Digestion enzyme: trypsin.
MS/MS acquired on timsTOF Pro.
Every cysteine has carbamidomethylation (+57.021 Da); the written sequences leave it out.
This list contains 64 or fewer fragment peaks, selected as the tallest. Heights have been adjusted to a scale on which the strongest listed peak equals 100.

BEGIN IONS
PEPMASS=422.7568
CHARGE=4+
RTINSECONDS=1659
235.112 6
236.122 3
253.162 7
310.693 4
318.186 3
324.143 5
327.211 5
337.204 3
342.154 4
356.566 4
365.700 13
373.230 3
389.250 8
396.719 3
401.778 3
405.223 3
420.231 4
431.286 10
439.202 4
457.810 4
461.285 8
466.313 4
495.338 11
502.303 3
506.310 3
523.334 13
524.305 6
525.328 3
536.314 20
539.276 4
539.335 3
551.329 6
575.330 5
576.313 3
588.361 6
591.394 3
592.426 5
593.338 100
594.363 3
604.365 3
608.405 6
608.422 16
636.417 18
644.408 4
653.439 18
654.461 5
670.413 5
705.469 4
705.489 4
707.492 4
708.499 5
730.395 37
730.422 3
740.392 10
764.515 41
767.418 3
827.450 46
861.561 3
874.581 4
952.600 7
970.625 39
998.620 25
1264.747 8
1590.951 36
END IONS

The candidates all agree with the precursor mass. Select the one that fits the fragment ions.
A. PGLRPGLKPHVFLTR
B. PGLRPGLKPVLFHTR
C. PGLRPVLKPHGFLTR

PGLRPVLKPHGFLTR, option C.

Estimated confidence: 0.98
Annotated peaks: {"310.69": "b6^2+", "327.21": "internal GLR", "342.15": "internal HGF", "365.70": "y6^2+", "389.25": "y3", "405.22": "y7-H2O^2+", "420.23": "internal KPHG", "431.29": "b8^2+", "466.31": "internal LRPV", "536.31": "y4", "539.34": "b10-H2O^2+", "575.33": "y5-H2O", "576.31": "y5-NH3", "593.34": "y5", "730.40": "y6", "827.45": "y7", "861.56": "b8", "1264.75": "y11", "1590.95": "y14"}